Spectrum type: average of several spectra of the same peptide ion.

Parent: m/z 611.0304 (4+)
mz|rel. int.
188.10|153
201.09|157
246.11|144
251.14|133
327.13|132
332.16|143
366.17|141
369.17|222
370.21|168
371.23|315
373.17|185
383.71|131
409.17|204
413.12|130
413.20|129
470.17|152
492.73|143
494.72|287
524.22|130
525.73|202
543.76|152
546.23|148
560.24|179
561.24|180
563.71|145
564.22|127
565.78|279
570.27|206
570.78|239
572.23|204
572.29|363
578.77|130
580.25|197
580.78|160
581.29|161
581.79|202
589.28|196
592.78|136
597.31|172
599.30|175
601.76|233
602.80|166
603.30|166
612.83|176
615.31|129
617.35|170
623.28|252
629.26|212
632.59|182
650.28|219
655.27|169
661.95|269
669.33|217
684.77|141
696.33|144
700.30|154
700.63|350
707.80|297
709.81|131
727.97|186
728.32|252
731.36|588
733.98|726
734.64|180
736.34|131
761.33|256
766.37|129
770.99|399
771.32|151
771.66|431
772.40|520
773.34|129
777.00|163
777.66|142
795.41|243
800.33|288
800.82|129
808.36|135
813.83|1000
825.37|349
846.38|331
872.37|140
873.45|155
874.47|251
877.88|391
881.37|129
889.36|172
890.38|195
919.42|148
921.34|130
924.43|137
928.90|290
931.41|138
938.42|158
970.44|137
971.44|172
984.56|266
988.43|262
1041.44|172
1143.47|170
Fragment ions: 371.23 is y3 +PVR; 731.36 is y7; 846.38 is y8 +D; 1143.47 is y10 +C[+57.0215]H; 572.23 is y10++; 650.28 is y12++ +GV; 707.80 is y13++ +N[+0.9840]; 813.83 is y15++ +PD; 877.88 is y16++ +K; 661.95 is y19+++ +GAT; 246.11 is int SSA; 413.12 is int C[+57.0215]HD
Best match: IETNGATKPDN[+0.9840]GVC[+57.0215]HDDSSAPVR
Reliability: 90%
Chemical formula: C98H157N31O40S
Explained intensity: 19%
Residues whose order the peaks leave open: I1-N4, G5-T7, P9-D10, G12-V13, C14-H15, D17-A20, P21-R23

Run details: Taxonomy: Zea mays. Fragmentation was carried out by CID.